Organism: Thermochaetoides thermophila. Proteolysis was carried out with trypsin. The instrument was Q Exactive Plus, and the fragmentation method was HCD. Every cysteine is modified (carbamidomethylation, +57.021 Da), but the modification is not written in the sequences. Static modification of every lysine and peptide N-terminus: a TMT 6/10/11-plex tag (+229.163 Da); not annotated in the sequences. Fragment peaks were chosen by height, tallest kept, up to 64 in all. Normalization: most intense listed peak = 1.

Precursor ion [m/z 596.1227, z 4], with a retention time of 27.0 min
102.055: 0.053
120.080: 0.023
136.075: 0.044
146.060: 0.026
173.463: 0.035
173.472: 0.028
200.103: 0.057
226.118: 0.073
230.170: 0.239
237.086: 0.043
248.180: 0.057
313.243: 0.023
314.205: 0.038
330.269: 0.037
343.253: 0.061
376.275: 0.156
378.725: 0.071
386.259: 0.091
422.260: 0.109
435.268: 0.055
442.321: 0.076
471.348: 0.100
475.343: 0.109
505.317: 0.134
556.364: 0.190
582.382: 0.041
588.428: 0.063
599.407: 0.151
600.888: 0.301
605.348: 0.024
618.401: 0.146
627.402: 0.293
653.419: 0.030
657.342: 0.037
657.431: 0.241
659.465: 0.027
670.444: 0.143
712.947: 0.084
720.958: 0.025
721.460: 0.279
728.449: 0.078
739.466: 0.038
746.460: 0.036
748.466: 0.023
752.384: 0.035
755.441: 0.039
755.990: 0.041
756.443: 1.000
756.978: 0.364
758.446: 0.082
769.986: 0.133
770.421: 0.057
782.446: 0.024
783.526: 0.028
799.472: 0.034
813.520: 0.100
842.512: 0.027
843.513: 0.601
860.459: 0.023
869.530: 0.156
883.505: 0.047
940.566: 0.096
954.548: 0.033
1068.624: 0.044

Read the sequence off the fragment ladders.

With m/z 596.1227 and charge 4+, the precursor has a neutral mass of 2380.462 Da.

In the y series, reading runs from the C-terminus and begins at water plus a proton (19.018):
y1 376.275: +357.257 = K(+229.16)
y2 505.317: +129.042 = E
y3 618.401: +113.084 = L/I
y4 746.460: +128.059 = Q
y5 843.513: +97.053 = P
What remains between the final y ion and the whole peptide (MH+)? 1537.96 = a gap, not read here

b ladder (N-terminus first), start = proton (1.007):
b1 343.253: +342.246 = L/I with the terminal +229.16
b2 442.321: +99.068 = V
b3 556.364: +114.043 = N
b4 627.402: +71.038 = A
b5 756.443: +129.041 = E
b6 869.530: +113.087 = L/I
b7 940.566: +71.036 = A
b8 1068.624: +128.058 = Q

From b 1068.624, y 843.513 and the neutral mass: 470.34 = a gap that could be K(+229.16) + L/I

So far the sequence reads LVNAELAQ<gap 470.34>PQLEK, with masses in place of the unread parts. Any L could be I.

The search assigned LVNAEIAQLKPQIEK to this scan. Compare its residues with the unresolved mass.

470.34 Da is LK[TMT6plex], whose residues add up to 470.342.
Peptide mass: 2380.466 Da (calculated).

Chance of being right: 0.99
Peak annotations: 102.06 (imm E) | 200.10 (AQ internal) | 226.12 (PQ internal) | 230.17 (tag ion) | 343.25 (b(1)) | 376.28 (y(1)) | 422.26 (y(5)++) | 442.32 (b(2)) | 471.35 (LK internal) | 505.32 (y(2)) | 556.36 (b(3)) | 599.41 (a(4)) | 600.89 (y(6)++) | 618.40 (y(3)) | 627.40 (b(4)) | 657.43 (y(7)++) | 670.44 (AQLK internal) | 712.95 (y(8)-NH3++) | 721.46 (y(8)++) | 728.45 (y(4)-H2O) | 746.46 (y(4)) | 748.47 (y(9)-NH3++) | 756.44 (b(5)) | 756.98 (y(9)++) | 769.99 (b(10)++) | 813.52 (y(10)++) | 843.51 (y(5)) | 869.53 (b(6)) | 940.57 (b(7)) | 1068.62 (b(8))